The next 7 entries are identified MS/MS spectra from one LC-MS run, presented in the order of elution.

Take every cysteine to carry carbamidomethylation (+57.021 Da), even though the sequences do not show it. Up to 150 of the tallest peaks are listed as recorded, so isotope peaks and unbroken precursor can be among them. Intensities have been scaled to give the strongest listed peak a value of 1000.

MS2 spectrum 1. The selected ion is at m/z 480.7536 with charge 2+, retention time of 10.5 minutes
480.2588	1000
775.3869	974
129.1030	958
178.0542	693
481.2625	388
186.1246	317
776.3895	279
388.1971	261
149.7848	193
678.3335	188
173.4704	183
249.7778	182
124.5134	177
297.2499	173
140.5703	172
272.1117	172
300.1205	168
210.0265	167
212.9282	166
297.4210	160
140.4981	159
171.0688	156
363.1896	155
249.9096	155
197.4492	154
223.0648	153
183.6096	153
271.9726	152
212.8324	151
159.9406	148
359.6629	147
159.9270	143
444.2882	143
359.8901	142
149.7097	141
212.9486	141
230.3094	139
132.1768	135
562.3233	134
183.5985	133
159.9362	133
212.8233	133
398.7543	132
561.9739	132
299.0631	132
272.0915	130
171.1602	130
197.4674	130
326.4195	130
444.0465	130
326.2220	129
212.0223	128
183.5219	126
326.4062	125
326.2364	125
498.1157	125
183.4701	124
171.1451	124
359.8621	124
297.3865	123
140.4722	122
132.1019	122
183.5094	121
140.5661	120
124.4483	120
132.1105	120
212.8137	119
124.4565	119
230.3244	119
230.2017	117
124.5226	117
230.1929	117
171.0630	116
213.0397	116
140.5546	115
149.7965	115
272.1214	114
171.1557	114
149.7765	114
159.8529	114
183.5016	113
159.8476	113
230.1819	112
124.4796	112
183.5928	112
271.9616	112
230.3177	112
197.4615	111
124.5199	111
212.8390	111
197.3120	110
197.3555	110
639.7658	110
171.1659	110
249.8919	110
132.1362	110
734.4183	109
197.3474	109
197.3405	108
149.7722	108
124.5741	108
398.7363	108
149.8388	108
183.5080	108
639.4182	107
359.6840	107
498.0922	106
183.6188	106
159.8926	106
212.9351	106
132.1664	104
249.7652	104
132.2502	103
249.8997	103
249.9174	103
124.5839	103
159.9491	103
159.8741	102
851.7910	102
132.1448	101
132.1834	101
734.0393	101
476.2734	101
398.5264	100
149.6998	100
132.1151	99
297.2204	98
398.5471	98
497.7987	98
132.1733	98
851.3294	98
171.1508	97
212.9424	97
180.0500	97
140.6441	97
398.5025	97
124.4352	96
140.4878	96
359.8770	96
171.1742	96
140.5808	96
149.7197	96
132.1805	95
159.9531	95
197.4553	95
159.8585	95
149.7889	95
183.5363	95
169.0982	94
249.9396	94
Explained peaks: 363.1896 y3, 476.2734 y4, 678.3335 y6, 775.3869 y7, 388.1971 y7^2, 186.1246 b2, 129.1030 y1-H2O, 169.0982 b2-NH3, 776.3895 y7+i
Peptide call: GKPSDISEK - probable
Modifications: none; Error: +0.3 ppm; Explained intensity: 15%; Bond coverage: 4 of 8; Protein: Elongation factor Ts (tsf, Q1Q2J4); Protein positions: 131-139

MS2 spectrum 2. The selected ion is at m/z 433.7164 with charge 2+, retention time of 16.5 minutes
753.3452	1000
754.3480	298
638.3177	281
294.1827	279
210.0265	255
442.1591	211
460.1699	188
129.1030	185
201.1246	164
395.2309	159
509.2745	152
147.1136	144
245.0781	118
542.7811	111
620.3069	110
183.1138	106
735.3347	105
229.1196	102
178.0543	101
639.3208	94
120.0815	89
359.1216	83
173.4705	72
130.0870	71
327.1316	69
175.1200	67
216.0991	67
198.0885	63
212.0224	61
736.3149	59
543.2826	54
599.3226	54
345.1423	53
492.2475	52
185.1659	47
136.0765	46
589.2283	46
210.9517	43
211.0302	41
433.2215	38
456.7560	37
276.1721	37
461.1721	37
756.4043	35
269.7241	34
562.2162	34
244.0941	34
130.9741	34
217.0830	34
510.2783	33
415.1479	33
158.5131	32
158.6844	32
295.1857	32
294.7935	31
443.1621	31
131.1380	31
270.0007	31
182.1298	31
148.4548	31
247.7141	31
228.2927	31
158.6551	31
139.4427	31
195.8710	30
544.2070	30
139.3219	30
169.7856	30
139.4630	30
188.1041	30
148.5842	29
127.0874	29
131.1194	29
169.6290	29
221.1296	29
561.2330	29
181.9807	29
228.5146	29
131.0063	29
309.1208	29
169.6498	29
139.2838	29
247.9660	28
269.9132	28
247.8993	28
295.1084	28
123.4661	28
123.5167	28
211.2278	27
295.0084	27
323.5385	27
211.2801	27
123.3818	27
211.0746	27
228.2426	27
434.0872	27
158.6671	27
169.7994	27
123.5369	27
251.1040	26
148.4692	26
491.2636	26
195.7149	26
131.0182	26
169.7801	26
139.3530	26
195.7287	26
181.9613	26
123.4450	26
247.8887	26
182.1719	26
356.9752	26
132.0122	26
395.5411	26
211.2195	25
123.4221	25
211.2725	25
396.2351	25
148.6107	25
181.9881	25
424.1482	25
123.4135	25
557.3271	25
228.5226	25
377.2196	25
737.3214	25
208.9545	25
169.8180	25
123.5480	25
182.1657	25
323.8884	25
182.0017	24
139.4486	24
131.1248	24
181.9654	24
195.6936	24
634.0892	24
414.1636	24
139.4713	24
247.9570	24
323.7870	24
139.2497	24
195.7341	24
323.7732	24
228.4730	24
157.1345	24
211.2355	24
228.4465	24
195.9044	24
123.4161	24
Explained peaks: 147.1136 y1, 294.1827 y2, 395.2309 y3, 509.2745 y4, 638.3177 y5, 753.3452 y6, 229.1196 b2, 129.1030 y1-H2O, 130.0870 y1-NH3, 276.1721 y2-H2O, 377.2196 y3-H2O, 491.2636 y4-H2O, 492.2475 y4-NH3, 620.3069 y5-H2O, 735.3347 y6-H2O, 736.3149 y6-NH3, 201.1246 a2, 188.1041 internal-NT-CO, 198.0885 internal-NT-H2O, 216.0991 internal-NT, 217.0830 internal-DE-CO, 244.0941 internal-EN, 245.0781 internal-DE, 327.1316 internal-ENT-H2O, 345.1423 internal-ENT, 359.1216 internal-DEN, 460.1699 internal-DENT, 120.0815 imm. F, 396.2351 y3+i, 461.1721 internal-DENT+i, 510.2783 y4+i, 639.3208 y5+i, 737.3214 y6-NH3+i, 754.3480 y6+i
Peptide call: IDENTFK - secure
Modifications: none; Error: +0.1 ppm; Explained intensity: 51%; Bond coverage: 6 of 6

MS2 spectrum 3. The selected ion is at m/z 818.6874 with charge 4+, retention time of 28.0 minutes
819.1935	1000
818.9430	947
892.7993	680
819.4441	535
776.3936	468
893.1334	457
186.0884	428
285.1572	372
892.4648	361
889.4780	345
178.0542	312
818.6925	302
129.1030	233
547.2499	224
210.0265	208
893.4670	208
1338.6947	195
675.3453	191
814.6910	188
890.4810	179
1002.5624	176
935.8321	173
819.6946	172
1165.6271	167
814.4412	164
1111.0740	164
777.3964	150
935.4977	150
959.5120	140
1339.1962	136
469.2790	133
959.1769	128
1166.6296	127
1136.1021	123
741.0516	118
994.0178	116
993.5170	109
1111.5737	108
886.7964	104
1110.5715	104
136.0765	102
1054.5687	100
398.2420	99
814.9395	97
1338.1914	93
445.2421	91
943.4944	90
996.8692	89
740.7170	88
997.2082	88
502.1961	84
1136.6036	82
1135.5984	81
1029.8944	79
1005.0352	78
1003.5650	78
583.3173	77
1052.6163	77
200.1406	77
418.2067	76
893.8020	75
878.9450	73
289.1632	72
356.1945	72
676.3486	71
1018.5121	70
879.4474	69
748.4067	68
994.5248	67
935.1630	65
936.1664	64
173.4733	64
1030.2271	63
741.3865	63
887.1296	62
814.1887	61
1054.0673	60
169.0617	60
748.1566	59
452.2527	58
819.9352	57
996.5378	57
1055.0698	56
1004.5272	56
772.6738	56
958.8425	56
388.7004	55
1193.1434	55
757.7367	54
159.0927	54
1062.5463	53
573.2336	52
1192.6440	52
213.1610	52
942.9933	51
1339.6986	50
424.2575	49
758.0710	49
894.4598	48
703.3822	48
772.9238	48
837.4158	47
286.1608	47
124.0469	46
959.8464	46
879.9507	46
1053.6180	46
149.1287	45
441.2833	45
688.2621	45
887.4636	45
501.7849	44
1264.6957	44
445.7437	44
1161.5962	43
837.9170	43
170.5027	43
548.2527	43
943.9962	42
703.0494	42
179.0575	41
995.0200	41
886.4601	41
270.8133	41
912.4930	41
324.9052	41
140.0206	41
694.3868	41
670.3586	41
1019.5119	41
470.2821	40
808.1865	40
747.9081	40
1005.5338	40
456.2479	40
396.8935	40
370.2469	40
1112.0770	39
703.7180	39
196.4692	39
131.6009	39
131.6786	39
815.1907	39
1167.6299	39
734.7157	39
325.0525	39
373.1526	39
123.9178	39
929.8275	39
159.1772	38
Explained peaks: 289.1632 y3, 418.2067 y4, 547.2499 y5, 675.3453 y6, 776.3936 y7, 388.7004 y7^2, 889.4780 y8, 445.2421 y8^2, 1002.5624 y9, 501.7849 y9^2, 1165.6271 y10, 583.3173 y10^2, 1264.6957 y11, 878.9450 y15^2, 942.9933 y16^2, 993.5170 y17^2, 1110.5715 y19^2, 740.7170 y19^3, 1338.1914 y24^2, 892.4648 y24^3, 935.1630 y25^3, 958.8425 y26^3, 996.5378 y27^3, 186.0884 b2, 285.1572 b3, 398.2420 b4, 469.2790 b5, 1052.6163 b11, 694.3868 b14^2, 1004.5272 b19^2, 1054.0673 b20^2, 703.0494 b20^3, 1135.5984 b21^2, 169.0617 b2-NH3, 452.2527 b5-NH3, 370.2469 a4, 441.2833 a5, 814.1887 p-H2O^4, 814.4412 p-NH3^4, 818.6925 p^4, 200.1406 internal-AK, 213.1610 internal-VL, 456.2479 internal-PGSIT, 136.0765 imm. Y, 286.1608 b3+i, 445.7437 y8^2+i, 470.2821 b5+i, 548.2527 y5+i, 676.3486 y6+i, 703.3822 b20^3+i, 703.7180 b20^3+2i, 741.0516 y19^3+i, 741.3865 y19^3+2i, 777.3964 y7+i, 814.6910 p-NH3^4+i, 814.9395 p-NH3^4+2i, 815.1907 p-NH3^4+3i, 818.9430 p^4+i, 819.1935 p^4+2i, 819.4441 p^4+3i, 879.4474 y15^2+i, 879.9507 y15^2+2i, 890.4810 y8+i, 892.7993 y24^3+i, 893.1334 y24^3+2i, 893.4670 y24^3+3i, 935.4977 y25^3+i, 935.8321 y25^3+2i, 936.1664 y25^3+3i, 943.4944 y16^2+i, 943.9962 y16^2+2i, 959.1769 y26^3+i, 959.5120 y26^3+2i, 959.8464 y26^3+3i, 994.0178 y17^2+i, 994.5248 y17^2+2i, 995.0200 y17^2+3i, 996.8692 y27^3+i, 997.2082 y27^3+2i, 1003.5650 y9+i, 1005.0352 b19^2+i, 1005.5338 b19^2+2i, 1053.6180 b11+i, 1054.5687 b20^2+i, 1055.0698 b20^2+2i, 1111.0740 y19^2+i, 1111.5737 y19^2+2i, 1112.0770 y19^2+3i, 1136.1021 b21^2+i, 1136.6036 b21^2+2i, 1166.6296 y10+i, 1167.6299 y10+2i, 1338.6947 y24^2+i, 1339.1962 y24^2+2i, 1339.6986 y24^2+3i
Peptide call: GQVLAKPGSITPHTKYEAEVYILTKEEGGR - secure
Modifications: none; Error: -1.3 ppm; Explained intensity: 79%; Bond coverage: 18 of 29

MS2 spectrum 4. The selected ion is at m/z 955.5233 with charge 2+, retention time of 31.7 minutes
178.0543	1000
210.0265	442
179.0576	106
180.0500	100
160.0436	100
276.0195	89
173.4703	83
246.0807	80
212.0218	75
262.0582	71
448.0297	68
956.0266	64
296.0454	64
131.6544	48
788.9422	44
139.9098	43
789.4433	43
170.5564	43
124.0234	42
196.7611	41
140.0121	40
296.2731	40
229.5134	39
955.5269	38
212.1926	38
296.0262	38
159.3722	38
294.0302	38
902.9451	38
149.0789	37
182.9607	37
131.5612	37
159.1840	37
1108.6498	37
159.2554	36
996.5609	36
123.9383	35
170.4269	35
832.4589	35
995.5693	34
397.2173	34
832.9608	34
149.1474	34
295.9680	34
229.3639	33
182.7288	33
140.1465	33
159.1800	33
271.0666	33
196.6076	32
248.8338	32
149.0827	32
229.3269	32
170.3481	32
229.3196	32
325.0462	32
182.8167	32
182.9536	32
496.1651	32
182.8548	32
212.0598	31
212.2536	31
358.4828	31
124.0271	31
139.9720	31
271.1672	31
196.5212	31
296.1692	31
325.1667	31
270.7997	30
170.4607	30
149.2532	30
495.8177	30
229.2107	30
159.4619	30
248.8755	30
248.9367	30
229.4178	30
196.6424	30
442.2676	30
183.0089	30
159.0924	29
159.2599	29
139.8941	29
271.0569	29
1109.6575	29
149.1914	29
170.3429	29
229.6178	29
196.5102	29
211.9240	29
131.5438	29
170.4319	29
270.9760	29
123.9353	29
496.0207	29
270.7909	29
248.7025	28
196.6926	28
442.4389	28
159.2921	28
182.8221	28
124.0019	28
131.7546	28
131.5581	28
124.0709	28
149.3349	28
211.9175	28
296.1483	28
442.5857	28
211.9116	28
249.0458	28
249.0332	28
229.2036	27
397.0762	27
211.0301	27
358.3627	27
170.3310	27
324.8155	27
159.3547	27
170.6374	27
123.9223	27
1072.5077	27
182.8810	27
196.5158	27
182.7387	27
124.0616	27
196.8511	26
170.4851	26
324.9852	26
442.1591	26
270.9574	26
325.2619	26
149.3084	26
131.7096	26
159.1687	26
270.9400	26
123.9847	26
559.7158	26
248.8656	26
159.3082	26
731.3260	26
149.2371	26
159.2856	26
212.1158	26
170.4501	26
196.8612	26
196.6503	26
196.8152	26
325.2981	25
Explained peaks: 995.5693 y8, 1108.6498 y9, 788.9422 y13^2, 832.4589 y14^2, 955.5269 p^2, 789.4433 y13^2+i, 832.9608 y14^2+i, 956.0266 p^2+i, 1109.6575 y9+i
Peptide call: VFSPEEIIHLQELVTR - probable
Modifications: none; Error: +0.6 ppm; Explained intensity: 5%; Bond coverage: 4 of 15; Protein: Putative methanol dehydrogenase regulatory protein (moxR, Q1PVI8); Protein positions: 215-230

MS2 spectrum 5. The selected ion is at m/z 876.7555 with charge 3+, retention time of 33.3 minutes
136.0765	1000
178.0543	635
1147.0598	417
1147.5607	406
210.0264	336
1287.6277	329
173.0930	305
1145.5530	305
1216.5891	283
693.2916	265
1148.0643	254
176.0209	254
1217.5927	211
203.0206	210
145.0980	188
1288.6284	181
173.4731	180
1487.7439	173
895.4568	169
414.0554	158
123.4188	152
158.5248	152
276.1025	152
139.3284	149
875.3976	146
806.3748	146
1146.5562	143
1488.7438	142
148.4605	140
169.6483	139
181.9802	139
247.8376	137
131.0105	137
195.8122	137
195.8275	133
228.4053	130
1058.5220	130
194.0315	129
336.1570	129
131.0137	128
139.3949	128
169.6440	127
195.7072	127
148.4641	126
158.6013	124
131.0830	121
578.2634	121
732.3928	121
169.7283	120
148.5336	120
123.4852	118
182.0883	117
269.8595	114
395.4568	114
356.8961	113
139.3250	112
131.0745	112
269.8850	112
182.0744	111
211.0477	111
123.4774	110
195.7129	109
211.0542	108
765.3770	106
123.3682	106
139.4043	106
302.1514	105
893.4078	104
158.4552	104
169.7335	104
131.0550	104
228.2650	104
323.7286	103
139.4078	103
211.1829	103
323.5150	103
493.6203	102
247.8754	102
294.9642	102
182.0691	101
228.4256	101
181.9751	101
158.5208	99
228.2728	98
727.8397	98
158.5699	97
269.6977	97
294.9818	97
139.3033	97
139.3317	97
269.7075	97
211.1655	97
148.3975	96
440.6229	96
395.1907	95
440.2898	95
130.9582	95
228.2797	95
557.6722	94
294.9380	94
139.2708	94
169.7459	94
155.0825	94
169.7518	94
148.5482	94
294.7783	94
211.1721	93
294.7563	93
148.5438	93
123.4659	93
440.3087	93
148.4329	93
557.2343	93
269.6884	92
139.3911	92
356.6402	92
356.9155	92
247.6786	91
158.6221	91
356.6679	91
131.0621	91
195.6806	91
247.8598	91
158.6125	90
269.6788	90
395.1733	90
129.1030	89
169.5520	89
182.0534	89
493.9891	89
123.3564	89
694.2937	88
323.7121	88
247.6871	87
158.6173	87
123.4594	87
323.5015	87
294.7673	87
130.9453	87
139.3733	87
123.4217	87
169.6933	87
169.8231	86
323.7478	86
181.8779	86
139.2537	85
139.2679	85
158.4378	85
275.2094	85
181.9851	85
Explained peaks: 275.2094 y2, 732.3928 y6, 895.4568 y7, 1058.5220 y8, 1145.5530 y9, 1216.5891 y10, 1287.6277 y11, 1487.7439 y13, 1147.0598 y20^2, 173.0930 b2, 336.1570 b3, 129.1030 y1-H2O, 155.0825 b2-H2O, 145.0980 a2, 302.1514 internal-PGF, 578.2634 internal-PGFFE, 693.2916 internal-PGFFED, 136.0765 imm. Y, 694.2937 internal-PGFFED+i, 1146.5562 y9+i, 1147.5607 y20^2+i, 1148.0643 y20^2+2i, 1217.5927 y10+i, 1288.6284 y11+i, 1488.7438 y13+i
Peptide call: TAYPGFFEDISIAASYYNEDVKK - probable
Modifications: none; Error: +0.6 ppm; Explained intensity: 29%; Bond coverage: 10 of 22; Protein: Phosphoenolpyruvate carboxylase (ppcA, Q1PXR4); Protein positions: 409-431

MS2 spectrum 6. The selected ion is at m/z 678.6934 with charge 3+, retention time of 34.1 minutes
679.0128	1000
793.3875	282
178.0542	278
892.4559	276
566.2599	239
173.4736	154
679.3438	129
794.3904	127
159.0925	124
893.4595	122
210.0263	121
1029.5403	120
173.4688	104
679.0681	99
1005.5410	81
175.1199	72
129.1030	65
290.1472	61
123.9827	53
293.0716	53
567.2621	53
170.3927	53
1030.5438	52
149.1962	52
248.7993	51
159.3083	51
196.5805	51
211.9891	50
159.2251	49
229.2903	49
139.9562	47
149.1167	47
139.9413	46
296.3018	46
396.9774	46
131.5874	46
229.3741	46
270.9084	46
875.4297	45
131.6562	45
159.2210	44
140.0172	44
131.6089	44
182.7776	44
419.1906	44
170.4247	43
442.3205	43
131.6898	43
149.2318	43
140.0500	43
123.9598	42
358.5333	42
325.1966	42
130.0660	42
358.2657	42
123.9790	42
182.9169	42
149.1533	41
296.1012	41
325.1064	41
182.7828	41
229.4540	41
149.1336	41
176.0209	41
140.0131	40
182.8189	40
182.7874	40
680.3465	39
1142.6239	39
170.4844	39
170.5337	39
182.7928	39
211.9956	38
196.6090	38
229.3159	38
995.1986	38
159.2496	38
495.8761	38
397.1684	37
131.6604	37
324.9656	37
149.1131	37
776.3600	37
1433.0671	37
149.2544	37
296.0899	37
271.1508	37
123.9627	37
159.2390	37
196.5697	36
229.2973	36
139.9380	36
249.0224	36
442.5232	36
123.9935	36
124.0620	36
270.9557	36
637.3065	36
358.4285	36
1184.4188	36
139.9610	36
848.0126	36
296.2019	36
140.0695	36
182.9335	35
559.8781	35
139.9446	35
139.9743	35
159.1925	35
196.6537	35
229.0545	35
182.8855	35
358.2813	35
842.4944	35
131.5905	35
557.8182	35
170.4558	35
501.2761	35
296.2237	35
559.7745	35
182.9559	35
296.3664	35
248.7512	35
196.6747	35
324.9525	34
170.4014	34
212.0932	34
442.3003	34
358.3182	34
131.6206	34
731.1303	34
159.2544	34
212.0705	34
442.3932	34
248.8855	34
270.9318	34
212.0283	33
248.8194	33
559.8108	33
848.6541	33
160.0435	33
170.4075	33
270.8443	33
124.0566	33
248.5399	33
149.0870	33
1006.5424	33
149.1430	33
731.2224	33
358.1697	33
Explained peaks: 175.1199 y1, 290.1472 y2, 419.1906 y3, 566.2599 y4, 793.3875 y6, 892.4559 y7, 1005.5410 y8, 1029.5403 b10, 1142.6239 b11, 776.3600 y6-NH3, 875.4297 y7-NH3, 159.0925 imm. W, 567.2621 y4+i, 794.3904 y6+i, 893.4595 y7+i, 1006.5424 y8+i, 1030.5438 b10+i
Peptide call: VKEGIAASSWIVNIFEDR - probable
Modifications: none; Error: +0.1 ppm; Explained intensity: 21%; Bond coverage: 7 of 17; Protein: Aminotransferase (aspAT, Q1PV12); Protein positions: 7-24

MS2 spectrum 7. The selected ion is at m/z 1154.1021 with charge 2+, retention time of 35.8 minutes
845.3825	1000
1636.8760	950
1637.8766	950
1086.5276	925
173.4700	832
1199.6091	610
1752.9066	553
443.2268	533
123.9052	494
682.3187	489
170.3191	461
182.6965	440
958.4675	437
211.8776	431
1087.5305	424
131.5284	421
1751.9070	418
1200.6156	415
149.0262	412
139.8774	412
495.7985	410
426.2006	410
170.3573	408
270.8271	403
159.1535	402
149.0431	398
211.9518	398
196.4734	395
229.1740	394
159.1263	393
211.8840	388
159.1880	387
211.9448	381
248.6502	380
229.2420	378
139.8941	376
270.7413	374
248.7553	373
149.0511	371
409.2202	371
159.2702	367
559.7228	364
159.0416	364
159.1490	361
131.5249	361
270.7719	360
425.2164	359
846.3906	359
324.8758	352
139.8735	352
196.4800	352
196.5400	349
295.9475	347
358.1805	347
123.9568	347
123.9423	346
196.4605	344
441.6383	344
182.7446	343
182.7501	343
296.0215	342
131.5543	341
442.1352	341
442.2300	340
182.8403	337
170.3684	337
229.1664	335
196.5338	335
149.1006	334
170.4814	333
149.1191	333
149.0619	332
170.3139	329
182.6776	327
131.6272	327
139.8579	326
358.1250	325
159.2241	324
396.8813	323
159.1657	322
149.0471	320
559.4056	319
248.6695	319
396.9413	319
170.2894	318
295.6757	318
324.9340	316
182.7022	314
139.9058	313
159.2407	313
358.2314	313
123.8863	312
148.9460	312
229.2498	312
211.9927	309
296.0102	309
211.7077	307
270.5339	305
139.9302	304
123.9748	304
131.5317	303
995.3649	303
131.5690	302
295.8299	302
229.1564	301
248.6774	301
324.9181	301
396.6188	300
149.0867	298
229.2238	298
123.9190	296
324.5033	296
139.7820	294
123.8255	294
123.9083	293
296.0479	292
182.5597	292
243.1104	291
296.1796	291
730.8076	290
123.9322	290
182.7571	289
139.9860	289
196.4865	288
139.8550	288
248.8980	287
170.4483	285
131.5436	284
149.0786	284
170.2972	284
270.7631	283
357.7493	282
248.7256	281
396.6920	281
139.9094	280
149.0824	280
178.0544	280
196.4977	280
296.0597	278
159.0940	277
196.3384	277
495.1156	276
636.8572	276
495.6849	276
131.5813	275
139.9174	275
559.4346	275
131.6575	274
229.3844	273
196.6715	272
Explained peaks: 409.2202 y3, 682.3187 y6, 845.3825 y7, 958.4675 y8, 1086.5276 y9, 1199.6091 y10, 1636.8760 y14, 1751.9070 y15, 443.2268 b5, 425.2164 b5-H2O, 426.2006 b5-NH3, 846.3906 y7+i, 1087.5305 y9+i, 1200.6156 y10+i, 1637.8766 y14+i, 1752.9066 y15+i
Peptide call: SLGNAIDPLNIIQIYGTDAYR - probable
Modifications: none; Error: -0.4 ppm; Explained intensity: 17%; Bond coverage: 9 of 20; Protein: Methionine--tRNA ligase (metG, Q1PYG9); Protein positions: 300-320

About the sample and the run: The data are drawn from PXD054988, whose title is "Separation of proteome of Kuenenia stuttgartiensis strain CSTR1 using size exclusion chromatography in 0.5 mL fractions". Organism of origin: Candidatus Kuenenia stuttgartensis. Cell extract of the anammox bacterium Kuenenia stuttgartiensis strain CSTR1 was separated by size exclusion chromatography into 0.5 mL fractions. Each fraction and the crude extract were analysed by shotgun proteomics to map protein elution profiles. Experimental condition: run type: fraction series; strain: CSTR1; material: cell extract; extract: size exclusion fraction F18 (0.5 mL); fraction: F18. Proteolysis was carried out with trypsin. Instrument and fragmentation method: Orbitrap Fusion, HCD.